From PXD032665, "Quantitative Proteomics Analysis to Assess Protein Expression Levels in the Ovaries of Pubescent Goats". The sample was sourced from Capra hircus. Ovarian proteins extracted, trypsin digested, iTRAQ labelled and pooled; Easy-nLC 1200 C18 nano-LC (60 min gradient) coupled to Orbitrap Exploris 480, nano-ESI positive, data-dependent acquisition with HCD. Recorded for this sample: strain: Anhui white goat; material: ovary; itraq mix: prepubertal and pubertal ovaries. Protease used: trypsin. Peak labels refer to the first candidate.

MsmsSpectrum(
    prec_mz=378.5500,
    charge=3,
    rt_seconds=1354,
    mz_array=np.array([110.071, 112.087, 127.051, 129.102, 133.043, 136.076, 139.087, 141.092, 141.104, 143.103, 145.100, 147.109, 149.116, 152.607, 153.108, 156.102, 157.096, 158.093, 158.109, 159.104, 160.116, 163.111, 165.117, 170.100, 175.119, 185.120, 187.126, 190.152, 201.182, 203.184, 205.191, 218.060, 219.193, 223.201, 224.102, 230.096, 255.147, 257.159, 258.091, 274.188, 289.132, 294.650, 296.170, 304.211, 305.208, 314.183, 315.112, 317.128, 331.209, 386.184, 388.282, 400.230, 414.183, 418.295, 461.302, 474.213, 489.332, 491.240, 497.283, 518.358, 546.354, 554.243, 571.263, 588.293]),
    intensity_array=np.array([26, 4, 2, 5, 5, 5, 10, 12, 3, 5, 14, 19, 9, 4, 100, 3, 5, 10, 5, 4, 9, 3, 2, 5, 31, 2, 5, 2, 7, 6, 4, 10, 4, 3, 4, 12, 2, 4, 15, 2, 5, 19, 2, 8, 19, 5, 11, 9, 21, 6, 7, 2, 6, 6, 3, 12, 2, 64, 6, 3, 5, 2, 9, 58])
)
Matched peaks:
y1 175.119
y2 274.188
y3 331.209
y4 491.240
y5 588.293
y5^2 294.650
b2 546.354
y1-17 158.093
y2-17 257.159
y3-17 314.183
y4-17 474.213
y5-17 571.263
a2 518.358
int(PC(cam)G) 315.112
int(C(cam)GV) 317.128
int(PC(cam)GV) 414.183
imm(R-17) 112.087
imm(C(cam)) 133.043
First choice: (ac)-AK(itraq8)PC(cam)GVR
Estimated confidence: confident
Mods: acetylation on the N-terminus, an iTRAQ 8-plex tag on K2 and carbamidomethylation on C4
Formula: C41[13C]7H84N15[15N]O13S
Matched intensity: 41%
Bonds covered: 5 of 6
Taxon: Capra hircus
Observed mass: 1132.628 Da
Order not shown by the fragments: A1-K2